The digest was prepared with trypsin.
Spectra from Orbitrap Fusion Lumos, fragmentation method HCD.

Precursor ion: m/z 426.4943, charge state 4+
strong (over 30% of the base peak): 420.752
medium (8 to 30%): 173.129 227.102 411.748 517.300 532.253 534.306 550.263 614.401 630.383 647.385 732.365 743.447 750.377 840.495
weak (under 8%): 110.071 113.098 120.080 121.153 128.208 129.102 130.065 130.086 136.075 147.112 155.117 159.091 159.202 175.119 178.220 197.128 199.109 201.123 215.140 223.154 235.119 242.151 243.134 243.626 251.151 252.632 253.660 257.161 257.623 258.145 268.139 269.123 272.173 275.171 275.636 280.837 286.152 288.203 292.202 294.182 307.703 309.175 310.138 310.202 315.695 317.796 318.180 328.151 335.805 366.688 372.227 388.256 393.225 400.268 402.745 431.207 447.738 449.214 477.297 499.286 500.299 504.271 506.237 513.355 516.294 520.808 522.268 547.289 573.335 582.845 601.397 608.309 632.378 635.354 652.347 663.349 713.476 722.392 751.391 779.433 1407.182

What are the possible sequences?
ERYTISIPETLKPR
ID confidence: confident, 99%

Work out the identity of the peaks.
175.119 y1, 272.173 y2, 400.268 y3, 513.355 y4, 614.401 y5, 307.703 y5^2, 743.447 y6, 372.227 y6^2, 840.495 y7, 420.752 y7^2, 280.837 y7^3, 477.297 y8^2, 520.808 y9^2, 286.152 b2, 449.214 b3, 550.263 b4, 275.636 b4^2, 663.349 b5, 750.377 b6, 652.347 b11^2, 411.748 y7-H2O^2, 268.139 b2-H2O, 269.123 b2-NH3, 431.207 b3-H2O, 532.253 b4-H2O, 732.365 b6-H2O, 366.688 b6-H2O^2, 522.268 a4, 635.354 a5, 173.129 int. IS-CO, 197.128 int. TI-H2O, 199.109 int. PE-CO, 201.123 int. IS, 215.140 int. TI, 227.102 int. PE, 310.138 int. PET-H2O, 328.151 int. PET, 534.306 int. RYTI, 136.075 Imm-Y

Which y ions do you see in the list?
y1, y2, y3, y4, y5, y6, y7, y8 and y9.

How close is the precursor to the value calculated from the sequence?
That is an error of +3.9 ppm, since the calculated m/z is 426.4926.